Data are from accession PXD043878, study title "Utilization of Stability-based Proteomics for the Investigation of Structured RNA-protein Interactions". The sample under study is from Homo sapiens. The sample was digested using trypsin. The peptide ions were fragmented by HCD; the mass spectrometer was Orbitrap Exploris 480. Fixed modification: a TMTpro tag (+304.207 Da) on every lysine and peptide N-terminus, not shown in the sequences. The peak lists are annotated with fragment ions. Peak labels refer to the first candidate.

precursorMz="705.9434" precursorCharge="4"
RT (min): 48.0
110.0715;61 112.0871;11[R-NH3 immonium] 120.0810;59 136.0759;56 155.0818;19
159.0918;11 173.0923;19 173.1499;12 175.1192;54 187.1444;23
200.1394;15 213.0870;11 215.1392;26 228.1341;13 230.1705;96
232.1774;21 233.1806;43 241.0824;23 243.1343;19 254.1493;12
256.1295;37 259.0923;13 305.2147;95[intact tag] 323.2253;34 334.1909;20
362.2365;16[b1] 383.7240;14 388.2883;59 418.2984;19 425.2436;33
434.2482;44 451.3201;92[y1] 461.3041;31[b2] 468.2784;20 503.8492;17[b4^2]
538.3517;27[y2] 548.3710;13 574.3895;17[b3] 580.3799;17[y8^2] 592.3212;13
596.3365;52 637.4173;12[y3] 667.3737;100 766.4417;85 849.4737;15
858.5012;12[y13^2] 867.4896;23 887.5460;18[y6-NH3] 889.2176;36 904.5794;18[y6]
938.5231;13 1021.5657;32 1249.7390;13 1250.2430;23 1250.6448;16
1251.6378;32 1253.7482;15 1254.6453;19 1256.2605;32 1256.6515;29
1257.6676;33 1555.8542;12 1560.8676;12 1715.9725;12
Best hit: GVLKVGQEIEVRPGIVSK
Assignment confidence: almost certain
Mods: only the fixed ones
Molecular formula: C109[13C]21H225N27[15N]6O34
Theoretical neutral mass: 2819.7418 Da
Error: +0.9 ppm
Bonds covered: 10 of 17
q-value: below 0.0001
Observed mass: 2819.744 Da
Stretches of unproven order: G6-E10, V11-R12, P13-I15